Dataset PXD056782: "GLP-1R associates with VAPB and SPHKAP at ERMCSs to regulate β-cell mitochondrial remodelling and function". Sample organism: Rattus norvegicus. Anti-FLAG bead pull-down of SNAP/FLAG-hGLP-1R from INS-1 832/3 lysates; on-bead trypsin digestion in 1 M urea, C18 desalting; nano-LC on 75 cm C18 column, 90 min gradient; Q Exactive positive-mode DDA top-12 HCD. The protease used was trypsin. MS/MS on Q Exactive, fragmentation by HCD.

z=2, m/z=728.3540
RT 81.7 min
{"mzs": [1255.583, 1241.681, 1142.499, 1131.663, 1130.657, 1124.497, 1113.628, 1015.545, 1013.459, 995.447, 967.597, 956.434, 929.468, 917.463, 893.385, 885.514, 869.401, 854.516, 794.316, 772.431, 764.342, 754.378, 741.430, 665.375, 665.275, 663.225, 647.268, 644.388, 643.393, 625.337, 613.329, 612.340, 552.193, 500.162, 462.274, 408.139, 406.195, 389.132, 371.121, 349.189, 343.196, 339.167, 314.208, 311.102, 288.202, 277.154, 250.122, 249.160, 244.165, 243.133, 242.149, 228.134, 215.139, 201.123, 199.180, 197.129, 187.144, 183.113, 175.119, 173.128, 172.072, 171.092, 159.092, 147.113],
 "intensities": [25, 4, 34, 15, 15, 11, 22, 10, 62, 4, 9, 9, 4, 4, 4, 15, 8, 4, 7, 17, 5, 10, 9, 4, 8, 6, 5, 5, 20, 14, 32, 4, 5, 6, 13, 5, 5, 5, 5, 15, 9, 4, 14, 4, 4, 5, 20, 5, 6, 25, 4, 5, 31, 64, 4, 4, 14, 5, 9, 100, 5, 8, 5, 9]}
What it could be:
#1 SILEGSDEYLVCK | 99%
Chemical formula: C63H102N14O23S | Precursor error: -2.0 ppm | Intensity explained: 60% | Bond coverage: 11 of 12 | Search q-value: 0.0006 | Order not fixed by the main ion series: S1-I2
Annotation:
y1	147.113
a2	173.128
b2-H2O	183.113
b2	201.123
internal LE-CO	215.139
internal LE	243.133
internal YL-CO	249.160
y2	250.122
internal YL	277.154
b3	314.208
y3	349.189
internal EGSD	389.132
internal EYL	406.195
internal DEY	408.139
y4	462.274
y5	625.337
y6	754.378
y7	869.401
y8	956.434
y9-H2O	995.447
y9	1013.459
y10-H2O	1124.497
y10	1142.499
y11	1255.583